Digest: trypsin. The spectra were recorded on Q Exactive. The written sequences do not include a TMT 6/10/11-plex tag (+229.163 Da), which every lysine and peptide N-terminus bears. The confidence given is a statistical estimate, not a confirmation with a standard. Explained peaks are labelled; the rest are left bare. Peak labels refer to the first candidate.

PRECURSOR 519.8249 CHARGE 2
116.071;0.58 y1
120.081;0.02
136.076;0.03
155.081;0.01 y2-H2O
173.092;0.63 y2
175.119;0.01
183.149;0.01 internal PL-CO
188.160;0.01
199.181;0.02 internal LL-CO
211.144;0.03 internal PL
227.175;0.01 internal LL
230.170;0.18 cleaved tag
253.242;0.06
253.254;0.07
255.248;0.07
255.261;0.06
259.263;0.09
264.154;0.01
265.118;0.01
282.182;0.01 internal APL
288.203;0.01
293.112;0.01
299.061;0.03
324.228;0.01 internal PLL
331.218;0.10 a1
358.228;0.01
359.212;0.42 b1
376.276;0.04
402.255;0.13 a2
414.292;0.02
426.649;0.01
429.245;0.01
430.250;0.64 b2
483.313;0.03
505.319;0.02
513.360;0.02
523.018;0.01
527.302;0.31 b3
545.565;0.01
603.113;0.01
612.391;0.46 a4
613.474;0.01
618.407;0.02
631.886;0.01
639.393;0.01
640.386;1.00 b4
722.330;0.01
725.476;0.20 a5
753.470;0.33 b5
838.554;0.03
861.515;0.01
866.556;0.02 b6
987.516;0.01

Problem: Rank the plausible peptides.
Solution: EAPLLLGP (confidence 99%)

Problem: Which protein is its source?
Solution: TOG domain-containing protein (KIW84_076550, A0A9D4VYD5, Pisum sativum), residues 361 to 368.

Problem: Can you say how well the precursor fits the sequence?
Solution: Error +2.8 ppm vs. calculated m/z 519.8235.